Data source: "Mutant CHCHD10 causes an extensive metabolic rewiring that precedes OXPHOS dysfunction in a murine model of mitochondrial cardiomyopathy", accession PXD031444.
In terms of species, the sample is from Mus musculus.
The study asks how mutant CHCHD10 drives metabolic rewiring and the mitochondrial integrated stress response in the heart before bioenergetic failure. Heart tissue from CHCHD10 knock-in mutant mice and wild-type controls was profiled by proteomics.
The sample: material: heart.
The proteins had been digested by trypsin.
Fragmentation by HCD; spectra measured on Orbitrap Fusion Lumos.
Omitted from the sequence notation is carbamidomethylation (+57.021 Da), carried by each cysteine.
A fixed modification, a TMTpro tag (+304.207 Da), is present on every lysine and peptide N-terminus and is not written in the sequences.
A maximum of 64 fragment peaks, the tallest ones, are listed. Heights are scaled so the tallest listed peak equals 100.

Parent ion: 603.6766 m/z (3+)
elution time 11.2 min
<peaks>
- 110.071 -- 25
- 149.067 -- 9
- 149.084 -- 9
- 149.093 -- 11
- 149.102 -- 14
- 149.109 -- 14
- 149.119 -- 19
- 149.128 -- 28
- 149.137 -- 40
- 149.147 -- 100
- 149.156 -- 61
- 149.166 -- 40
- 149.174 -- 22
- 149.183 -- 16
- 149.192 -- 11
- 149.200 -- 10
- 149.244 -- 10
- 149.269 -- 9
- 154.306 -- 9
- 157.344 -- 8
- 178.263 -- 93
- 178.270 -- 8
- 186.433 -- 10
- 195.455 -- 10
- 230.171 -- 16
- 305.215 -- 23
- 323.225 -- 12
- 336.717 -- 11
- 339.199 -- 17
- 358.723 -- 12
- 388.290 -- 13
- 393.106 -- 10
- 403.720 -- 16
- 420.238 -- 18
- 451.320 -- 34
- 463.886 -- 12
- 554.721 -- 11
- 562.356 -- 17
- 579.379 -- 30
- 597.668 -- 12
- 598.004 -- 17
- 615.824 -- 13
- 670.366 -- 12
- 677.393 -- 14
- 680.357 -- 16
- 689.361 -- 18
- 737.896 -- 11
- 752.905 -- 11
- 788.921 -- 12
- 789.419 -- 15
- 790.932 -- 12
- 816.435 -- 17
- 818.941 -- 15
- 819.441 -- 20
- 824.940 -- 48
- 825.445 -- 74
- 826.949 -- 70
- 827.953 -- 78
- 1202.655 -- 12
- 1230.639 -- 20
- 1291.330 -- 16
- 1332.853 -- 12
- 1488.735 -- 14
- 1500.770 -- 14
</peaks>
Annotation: 451.320 [y1 +K] | 579.379 [y2 +Q] | 358.723 [y3++ +H] | 677.393 [b3 +TRD] | 339.199 [b3++] | 403.720 [b4++ +E] | 1230.639 [b8] | 615.824 [b8++] | 597.668 [p-H2O+++] | 598.004 [p-NH3+++] | 110.071 [imm H] | 305.215 [tag ion]
Candidates:
  TRDEVTSHQK (confident, 98%)
Modified residues: only the fixed ones
Precursor mass error: +2.3 ppm
Matched intensity: 17%
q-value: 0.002
Residues the ladder does not order: T1-D3, V5-S7